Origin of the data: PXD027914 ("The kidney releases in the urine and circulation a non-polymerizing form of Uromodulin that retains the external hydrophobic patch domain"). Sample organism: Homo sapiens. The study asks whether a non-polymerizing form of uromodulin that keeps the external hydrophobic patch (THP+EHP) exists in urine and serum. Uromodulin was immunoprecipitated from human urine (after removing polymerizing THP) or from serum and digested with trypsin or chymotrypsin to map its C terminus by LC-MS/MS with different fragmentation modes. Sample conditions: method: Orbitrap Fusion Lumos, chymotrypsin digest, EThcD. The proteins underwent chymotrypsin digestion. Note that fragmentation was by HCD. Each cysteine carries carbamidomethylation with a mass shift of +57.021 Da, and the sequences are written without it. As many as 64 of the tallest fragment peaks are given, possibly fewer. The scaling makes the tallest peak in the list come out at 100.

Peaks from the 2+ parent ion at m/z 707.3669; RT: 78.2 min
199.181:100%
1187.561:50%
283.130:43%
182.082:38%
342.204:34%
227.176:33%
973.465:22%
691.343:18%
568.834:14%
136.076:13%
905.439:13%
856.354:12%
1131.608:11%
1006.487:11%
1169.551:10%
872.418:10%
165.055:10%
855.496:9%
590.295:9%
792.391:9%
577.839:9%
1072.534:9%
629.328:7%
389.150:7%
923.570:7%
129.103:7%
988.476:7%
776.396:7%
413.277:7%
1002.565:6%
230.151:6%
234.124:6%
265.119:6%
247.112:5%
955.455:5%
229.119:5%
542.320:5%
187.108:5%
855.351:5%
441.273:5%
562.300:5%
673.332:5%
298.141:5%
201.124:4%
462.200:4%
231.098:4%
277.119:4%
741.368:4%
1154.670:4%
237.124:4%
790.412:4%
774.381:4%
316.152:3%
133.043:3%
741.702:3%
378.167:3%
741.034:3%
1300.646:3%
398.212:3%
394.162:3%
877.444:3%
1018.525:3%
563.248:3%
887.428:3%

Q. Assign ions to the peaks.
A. 182.082 y1 +Y | 283.130 y2 +T | 872.418 y7 | 973.465 y8 +T | 1072.534 y9 +V | 1187.561 y10 +D | 1300.646 y11 +I | 227.176 b2 +LI | 342.204 b3 +D | 441.273 b4 +V | 542.320 b5 +T | 855.496 b8 +KGQ | 1002.565 b9 +F | 1131.608 b10 +E | 265.119 y2-H2O | 394.162 y3-H2O | 955.455 y8-H2O | 1169.551 y10-H2O | 199.181 a2 | 413.277 a4 | 201.124 int. VT | 229.119 int. ID | 230.151 int. TK | 231.098 int. ET | 277.119 int. FE | 298.141 int. DVT-H2O | 316.152 int. DVT | 378.167 int. FET | 462.200 int. GQFE | 136.076 imm. Y

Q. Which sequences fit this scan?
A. LIDVTKGQFETY (prob. 99%)

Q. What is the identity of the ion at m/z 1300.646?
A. m/z 1300.646 is y11: the last 11 residues (IDVTKGQFETY), charge 1+.

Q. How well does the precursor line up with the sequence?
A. The theoretical value, m/z 707.3666, yields a relative error of +0.4 ppm.

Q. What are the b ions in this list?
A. b2, b3, b4, b5, b8, b9 and b10.

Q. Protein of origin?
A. Acid ceramidase (ASAH1, Q13510), residues 373 to 384.